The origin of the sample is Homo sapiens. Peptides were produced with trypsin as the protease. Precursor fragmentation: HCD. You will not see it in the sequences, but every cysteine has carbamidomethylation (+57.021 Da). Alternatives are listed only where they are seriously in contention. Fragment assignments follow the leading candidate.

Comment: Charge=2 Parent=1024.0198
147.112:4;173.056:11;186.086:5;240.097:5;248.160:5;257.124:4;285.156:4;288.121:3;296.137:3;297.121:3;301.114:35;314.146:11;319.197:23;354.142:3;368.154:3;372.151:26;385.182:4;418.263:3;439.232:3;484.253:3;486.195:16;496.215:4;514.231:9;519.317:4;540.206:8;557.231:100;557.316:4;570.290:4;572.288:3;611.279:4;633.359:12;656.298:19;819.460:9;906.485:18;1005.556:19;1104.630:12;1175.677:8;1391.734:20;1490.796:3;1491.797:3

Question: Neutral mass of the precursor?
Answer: Result 2046.025 Da; calc: (m/z − 1.00728) × 2.

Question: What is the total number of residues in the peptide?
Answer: The peptide has 20 residues.

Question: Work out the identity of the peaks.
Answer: y1 +K (147.112), y2 +T (248.160), y3 +A (319.197), y4 +V (418.263), y5 +T (519.317), y6 +N (633.359), y8 +SV (819.460), y9 +S (906.485), y10 +V (1005.556), y11 +V (1104.630), y12 +A (1175.677), y14 +SE (1391.734), y15 +V (1490.796), b1 +[Carbamyl]-E (173.056), b2 +Q (301.114), b3 +A (372.151), b4 +N (486.195), b5 +A (557.231), b6 +V (656.298), b3-H2O (354.142), b5-NH3 (540.206), AN internal (186.086), ANA internal (257.124), NAV internal (285.156), SEA internal (288.121), QAN internal (314.146), QANA internal (385.182), y15 iso1 (1491.797)

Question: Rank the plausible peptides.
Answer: [Carbamyl]-EQANAVSEAVVSSVNTVATK 0.99

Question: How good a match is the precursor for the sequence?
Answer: Computed m/z 1024.0187, giving +1.0 ppm error.

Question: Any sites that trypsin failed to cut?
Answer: No site was missed.

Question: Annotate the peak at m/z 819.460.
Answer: The annotation at m/z 819.460 is y8, which stands for the last 8 residues (SVNTVATK), charge 1+.